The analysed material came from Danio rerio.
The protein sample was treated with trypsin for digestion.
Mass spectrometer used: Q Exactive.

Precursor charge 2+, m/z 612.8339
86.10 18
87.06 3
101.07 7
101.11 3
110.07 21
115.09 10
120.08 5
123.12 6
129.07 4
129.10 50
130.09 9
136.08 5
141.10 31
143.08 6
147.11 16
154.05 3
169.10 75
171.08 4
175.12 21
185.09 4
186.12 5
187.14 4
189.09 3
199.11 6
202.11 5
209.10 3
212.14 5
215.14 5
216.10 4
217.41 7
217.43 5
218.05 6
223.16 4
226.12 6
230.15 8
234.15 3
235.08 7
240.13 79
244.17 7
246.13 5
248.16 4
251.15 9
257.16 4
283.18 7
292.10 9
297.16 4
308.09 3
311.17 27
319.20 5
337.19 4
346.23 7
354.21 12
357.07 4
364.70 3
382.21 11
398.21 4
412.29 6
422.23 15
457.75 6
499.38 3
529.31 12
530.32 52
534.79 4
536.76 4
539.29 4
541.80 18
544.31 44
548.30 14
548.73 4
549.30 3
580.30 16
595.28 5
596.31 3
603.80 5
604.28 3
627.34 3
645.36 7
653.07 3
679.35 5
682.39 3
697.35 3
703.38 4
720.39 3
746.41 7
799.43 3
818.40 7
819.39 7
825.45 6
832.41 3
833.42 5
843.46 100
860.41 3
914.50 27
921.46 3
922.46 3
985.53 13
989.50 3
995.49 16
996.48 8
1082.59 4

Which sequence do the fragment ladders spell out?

The uncharged mass of the precursor at m/z 612.8339 (2+) is 1223.653 Da.

Reading from the C-terminal end, the y series starts at water plus a proton (19.018):
y1 147.11: +128.09 = K
y2 248.16: +101.05 = T
y3 319.20: +71.04 = A
y5 544.31: +225.11 = a mass that would fit P + Q
y6 645.36: +101.05 = T
y7 746.41: +101.05 = T
y8 843.46: +97.05 = P
y9 914.50: +71.04 = A
y10 985.53: +71.03 = A
y11 1082.59: +97.06 = P
From the last y ion to the whole peptide (MH+): 142.07 = possibly A + A

b ladder (N-terminus first), start = proton (1.007):
b2 143.08: +142.07 = possibly A + A
b3 240.13: +97.05 = P
b4 311.17: +71.04 = A
b5 382.21: +71.04 = A

From these steps alone: {142.07}PAAPTT{225.11}ATK.

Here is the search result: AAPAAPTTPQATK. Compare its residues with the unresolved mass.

Gap 142.07 -> AA (142.074)
Gap 225.11 -> PQ (225.111)
The peptide's calculated mass is 1223.651 Da.

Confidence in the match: near certain, 99%
Matched peaks: 843.46 [y8+], 240.13 [b3+], 169.10 [int. AP], 129.10 [y1-H2O+], 544.31 [y5+], 141.10 [int. AP-CO], 914.50 [y9+], 311.17 [b4+], 541.80 [y11++], 147.11 [y1+], 422.23 [y8++], 985.53 [y10+], 354.21 [a5+], 382.21 [b5+], 115.09 [a2+], 130.09 [y1-NH3+], 230.15 [y2-H2O+], 645.36 [y6+], 746.41 [y7+], 101.07 [imm. Q], 283.18 [a4+], 457.75 [y9++], 825.45 [y8-H2O+], 143.08 [b2+], 226.12 [int. PQ], 199.11 [int. PT], 319.20 [y3+], 212.14 [a3+], 1082.59 [y11+], 297.16 [int. PQA], 248.16 [y2+], 398.21 [int. TPQA], 337.19 [int. PAAP], 539.29 [int. PAAPTT], 101.11 [imm. K], 364.70 [y7-H2O++], 627.34 [y6-H2O+], 596.31 [int. PTTPQA]